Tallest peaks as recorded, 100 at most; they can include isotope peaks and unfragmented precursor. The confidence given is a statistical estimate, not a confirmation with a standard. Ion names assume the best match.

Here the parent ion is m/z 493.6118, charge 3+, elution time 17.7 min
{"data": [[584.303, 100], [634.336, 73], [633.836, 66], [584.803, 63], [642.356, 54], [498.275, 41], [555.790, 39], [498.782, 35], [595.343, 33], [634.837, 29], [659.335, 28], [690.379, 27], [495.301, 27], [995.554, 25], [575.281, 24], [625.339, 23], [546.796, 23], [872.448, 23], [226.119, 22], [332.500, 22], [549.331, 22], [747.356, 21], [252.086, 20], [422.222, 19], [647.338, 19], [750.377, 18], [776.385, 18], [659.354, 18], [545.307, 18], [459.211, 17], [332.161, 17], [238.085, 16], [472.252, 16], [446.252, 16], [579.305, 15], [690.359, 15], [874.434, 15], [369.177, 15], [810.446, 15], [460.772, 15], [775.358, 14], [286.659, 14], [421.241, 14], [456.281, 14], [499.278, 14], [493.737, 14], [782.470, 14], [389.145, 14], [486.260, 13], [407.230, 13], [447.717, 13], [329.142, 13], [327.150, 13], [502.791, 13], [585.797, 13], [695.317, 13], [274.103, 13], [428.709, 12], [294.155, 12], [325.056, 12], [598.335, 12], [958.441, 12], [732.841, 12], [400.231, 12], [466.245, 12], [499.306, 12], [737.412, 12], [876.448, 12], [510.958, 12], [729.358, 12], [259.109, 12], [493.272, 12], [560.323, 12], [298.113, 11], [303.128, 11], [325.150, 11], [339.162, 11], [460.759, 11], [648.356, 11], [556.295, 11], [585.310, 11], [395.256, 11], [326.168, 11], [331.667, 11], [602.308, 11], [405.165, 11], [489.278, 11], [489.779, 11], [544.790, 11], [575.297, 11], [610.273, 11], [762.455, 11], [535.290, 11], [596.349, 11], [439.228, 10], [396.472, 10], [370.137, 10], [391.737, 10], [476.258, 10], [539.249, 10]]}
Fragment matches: 595.34 y5, 995.55 y10, 498.28 y10^2+, 555.79 y11^2+ +D, 584.30 y12^2+ +G, 633.84 y13^2+ +V, 690.38 y14^2+ +I, 762.46 y7-H2O, 460.76 y9-H2O^2+, 489.28 y10-H2O^2+, 575.30 y12-H2O^2+, 329.14 internal-VGDG, 489.78 y10-H2O^2+ isotope, 498.78 y10^2+ isotope, 556.30 y11^2+ isotope, 584.80 y12^2+ isotope, 585.31 y12^2+ 2nd isotope, 596.35 y5 isotope, 634.34 y13^2+ isotope, 634.84 y13^2+ 2nd isotope
Rank 1: VIVGDGGTGKTTFVK (high, 90%)
Molecular formula: C66H111N17O21
Precursor error: -0.3 ppm
Cleavages seen: 6 of 14
Measured neutral mass: 1477.814 Da
Peptide ends: one end was not made by the enzyme

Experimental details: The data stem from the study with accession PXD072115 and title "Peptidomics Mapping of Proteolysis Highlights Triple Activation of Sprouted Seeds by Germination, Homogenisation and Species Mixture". Analysis was carried out on timsTOF Pro.